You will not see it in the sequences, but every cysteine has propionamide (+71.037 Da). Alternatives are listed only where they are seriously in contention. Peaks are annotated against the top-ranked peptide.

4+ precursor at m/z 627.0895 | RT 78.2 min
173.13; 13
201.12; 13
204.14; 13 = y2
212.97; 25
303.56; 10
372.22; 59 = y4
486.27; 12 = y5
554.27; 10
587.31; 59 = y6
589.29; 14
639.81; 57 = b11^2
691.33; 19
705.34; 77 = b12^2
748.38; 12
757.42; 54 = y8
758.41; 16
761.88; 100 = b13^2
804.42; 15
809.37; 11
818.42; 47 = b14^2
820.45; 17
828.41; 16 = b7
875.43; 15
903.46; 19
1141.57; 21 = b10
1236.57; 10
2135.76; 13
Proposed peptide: LARDEGWLAEHMLILGITNPAGK (99%)
Molecular formula: C112H181N31O32S
Error: +3.2 ppm
Share of listed intensity explained: 69%
Cleavages seen: 11 of 22
Protein match: Phosphoenolpyruvate carboxykinase [GTP], mitochondrial (PCK2, F1MDS3)
Taxon: Bos taurus
Order not fixed by the main ion series: L1-W7, L8-E10, G16-I17, P20-A21, G22-K23

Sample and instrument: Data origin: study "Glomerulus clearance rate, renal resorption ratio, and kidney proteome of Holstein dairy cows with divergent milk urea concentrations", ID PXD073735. Taxonomy: Bos taurus. The sample: strain: German Holstein; material: kidney cortex and medulla; medium: total mixed ration, 15% crude protein. Proteolytic enzyme: trypsin. Mass spectrometer: Q Exactive HF.